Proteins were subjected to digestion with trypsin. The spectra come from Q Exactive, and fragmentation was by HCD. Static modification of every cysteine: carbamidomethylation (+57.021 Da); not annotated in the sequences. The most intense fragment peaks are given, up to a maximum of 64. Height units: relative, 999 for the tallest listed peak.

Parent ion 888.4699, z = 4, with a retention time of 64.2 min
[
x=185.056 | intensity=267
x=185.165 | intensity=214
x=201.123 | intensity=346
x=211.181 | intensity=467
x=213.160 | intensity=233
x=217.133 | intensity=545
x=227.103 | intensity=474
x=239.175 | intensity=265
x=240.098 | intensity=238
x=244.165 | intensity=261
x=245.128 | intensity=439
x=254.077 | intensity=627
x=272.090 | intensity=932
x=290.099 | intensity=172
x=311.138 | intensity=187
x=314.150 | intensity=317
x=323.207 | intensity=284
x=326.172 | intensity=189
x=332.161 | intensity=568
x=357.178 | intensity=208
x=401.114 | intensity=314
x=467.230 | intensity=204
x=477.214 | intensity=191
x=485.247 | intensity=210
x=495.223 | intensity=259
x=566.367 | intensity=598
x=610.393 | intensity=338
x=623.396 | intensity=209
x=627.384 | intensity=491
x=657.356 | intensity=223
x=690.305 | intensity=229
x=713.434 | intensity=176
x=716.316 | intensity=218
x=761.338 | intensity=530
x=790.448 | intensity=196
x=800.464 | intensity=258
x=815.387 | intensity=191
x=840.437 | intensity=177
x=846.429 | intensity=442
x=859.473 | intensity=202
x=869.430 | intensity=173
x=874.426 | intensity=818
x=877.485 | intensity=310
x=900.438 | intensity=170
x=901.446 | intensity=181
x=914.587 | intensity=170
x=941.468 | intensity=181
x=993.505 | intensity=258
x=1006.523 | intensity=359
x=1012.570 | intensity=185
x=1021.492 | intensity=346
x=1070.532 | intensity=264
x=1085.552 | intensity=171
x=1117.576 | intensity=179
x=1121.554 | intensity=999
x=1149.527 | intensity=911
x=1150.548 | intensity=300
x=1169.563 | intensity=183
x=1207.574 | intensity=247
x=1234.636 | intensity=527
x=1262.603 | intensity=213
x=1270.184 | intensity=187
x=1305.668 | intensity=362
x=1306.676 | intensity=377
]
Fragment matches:
m/z 1012.570: y_18++
m/z 1234.636: y_23++
m/z 1270.184: y_24++ +A
m/z 290.099: b_3 +DSS
m/z 627.384: y_5-H2O
m/z 877.485: y_15-NH3++
m/z 185.056: b_2-H2O
m/z 272.090: b_3-H2O
m/z 716.316: b_7-H2O
Sequence: DSSIPFSYIADGSGKPVGYSHDIQLAVVEQLKK picked at isotope +2
Confidence: low, 60%
Lower-ranked matches: none